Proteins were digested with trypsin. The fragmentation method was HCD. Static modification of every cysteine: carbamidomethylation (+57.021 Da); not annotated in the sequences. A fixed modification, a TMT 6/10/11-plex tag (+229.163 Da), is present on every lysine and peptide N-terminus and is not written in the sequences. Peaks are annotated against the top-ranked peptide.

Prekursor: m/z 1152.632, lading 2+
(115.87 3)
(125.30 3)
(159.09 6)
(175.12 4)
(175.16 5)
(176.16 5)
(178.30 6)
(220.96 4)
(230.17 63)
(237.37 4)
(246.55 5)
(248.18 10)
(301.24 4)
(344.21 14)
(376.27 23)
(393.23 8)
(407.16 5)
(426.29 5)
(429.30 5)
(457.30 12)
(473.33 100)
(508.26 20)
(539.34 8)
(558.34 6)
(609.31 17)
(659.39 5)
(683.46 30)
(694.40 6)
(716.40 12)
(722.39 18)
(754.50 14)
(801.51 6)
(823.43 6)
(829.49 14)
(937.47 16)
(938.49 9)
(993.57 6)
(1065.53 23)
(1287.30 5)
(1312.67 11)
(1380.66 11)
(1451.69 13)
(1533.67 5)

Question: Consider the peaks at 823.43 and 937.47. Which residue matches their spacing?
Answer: The distance between the peaks is 114.04, which fits the residue mass of asparagine (N), 114.04.

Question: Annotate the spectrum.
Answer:
ion	m/z
y1 +K	376.27
y2 +P	473.33
y4 +PL	683.46
y5 +A	754.50
b1 +Y	393.23
b2 +D	508.26
b3 +T	609.31
b4 +I	722.39
b5 +T	823.43
b6 +N	937.47
b7 +Q	1065.53
b9 +WE	1380.66
b10 +A	1451.69
Imm-W	159.09
whole tag	230.17

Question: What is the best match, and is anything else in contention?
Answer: YDTITNQWEAVAPLPK
Confidence: 0.99
Competing matches: none close

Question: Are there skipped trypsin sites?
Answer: Zero.

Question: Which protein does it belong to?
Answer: Kelch-like protein 29 (KLHL29, Q96CT2, Homo sapiens), residues 703 to 718; it is shared, with other genes numbering 1.

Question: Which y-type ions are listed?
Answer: y1, y2, y4 and y5.